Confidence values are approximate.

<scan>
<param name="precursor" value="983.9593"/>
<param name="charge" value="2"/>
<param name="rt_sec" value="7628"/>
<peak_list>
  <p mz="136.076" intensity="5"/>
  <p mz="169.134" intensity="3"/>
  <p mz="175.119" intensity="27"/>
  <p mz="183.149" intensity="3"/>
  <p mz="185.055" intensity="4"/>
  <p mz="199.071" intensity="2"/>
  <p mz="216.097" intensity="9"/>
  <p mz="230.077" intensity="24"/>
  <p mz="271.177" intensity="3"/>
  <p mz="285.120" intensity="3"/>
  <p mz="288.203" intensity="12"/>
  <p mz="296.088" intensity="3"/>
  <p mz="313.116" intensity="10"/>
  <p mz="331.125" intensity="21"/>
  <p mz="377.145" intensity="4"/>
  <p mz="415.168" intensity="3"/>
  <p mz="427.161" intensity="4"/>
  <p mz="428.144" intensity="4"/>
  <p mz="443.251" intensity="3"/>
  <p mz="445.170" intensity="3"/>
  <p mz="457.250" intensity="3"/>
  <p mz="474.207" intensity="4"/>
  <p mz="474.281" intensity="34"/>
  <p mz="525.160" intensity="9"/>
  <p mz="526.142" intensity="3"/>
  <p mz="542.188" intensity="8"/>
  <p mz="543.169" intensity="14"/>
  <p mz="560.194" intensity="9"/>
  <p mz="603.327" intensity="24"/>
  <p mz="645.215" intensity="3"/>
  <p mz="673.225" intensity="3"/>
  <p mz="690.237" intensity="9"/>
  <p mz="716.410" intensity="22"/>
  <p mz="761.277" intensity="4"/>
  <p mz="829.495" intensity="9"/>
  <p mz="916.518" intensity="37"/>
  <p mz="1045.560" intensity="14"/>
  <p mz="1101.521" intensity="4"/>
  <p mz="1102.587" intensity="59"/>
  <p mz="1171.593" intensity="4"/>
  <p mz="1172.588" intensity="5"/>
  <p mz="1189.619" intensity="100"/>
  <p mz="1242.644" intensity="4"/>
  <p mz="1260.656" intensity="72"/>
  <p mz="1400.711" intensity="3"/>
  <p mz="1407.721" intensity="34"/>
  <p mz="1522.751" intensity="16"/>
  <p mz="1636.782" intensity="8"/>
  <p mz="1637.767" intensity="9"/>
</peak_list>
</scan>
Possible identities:
1. DNTNDFASGESILEWIR, probability 99%
Modifications: none
Elemental formula: C85H127N23O31
Calculated monoisotopic mass: 1965.9068 Da
Error: -1.4 ppm
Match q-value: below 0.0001
Protein: ATP-binding cassette domain-containing protein (IGS65_007565, A0AAX1K2G8)
Protein positions: 389-405
Order not fixed by the main ion series: D1-N2
Fragment annotation: y1 = 175.119; int. NT = 216.097; b2 = 230.077; y2-NH3 = 271.177; y2 = 288.203; b3-H2O = 313.116; b3 = 331.125; int. NDF = 377.145; b4-H2O = 427.161; b4-NH3 = 428.144; int. ESIL = 443.251; b4 = 445.170; y3-NH3 = 457.250; y3 = 474.281; b5-H2O = 542.188; b5-NH3 = 543.169; b5 = 560.194; y4 = 603.327; b6-NH3 = 690.237; y5 = 716.410; b7-NH3 = 761.277; y6 = 829.495; y7 = 916.518; y8 = 1045.560; y9 = 1102.587; y10-H2O = 1171.593; y10-NH3 = 1172.588; y10 = 1189.619; y11-H2O = 1242.644; y11 = 1260.656; y12 = 1407.721; y13 = 1522.751; y14 = 1636.782

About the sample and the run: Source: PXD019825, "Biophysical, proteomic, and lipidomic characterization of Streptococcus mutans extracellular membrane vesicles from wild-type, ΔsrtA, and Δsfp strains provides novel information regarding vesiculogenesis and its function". The specimen is from Streptococcus mutans serotype C. Sample conditions: material: cytoplasmic membrane; medium: Terleckyj defined medium; genotype: srtA deletion. Digestion: trypsin. The peptides were measured on Q Exactive HF.